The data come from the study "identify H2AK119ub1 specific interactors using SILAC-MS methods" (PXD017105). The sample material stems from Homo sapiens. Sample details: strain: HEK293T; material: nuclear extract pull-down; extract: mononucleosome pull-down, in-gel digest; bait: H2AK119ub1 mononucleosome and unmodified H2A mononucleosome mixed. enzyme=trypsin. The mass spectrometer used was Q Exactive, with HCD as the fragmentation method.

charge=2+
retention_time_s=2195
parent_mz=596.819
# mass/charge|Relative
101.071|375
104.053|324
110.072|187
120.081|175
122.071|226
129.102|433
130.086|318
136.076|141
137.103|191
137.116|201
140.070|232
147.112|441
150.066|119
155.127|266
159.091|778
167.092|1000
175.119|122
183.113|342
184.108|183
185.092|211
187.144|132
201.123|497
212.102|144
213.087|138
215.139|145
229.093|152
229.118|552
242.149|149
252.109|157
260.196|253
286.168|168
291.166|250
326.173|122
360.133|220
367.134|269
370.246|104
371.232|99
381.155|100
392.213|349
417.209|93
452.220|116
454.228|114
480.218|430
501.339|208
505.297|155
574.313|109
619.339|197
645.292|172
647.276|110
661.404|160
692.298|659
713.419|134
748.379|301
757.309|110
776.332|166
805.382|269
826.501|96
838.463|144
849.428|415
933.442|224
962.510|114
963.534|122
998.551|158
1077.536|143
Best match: [+57.0215]-HGDLPDIQIK (tentative); else H[+57.0215]GDLPDIQIK (tentative)
These differ only in where the modification sits.
Protein: DNA-dependent protein kinase catalytic subunit (PRKDC, P78527) | Protein positions: 2777-2786 | Protein's organism: Homo sapiens
Ions assigned for the leading candidate: 147.11 y1 | 260.20 y2 | 501.34 y4 | 713.42 y6 | 826.50 y7 | 998.55 y9 | 252.11 b2 | 367.13 b3 | 480.22 b4 | 692.30 b6 | 805.38 b7 | 933.44 b8 | 129.10 y1-H2O | 130.09 y1-NH3 | 370.25 y3-H2O | 371.23 y3-NH3 | 167.09 a1 | 326.17 internal DLP | 454.23 internal PDIQ | 101.07 immonium Q | 110.07 immonium H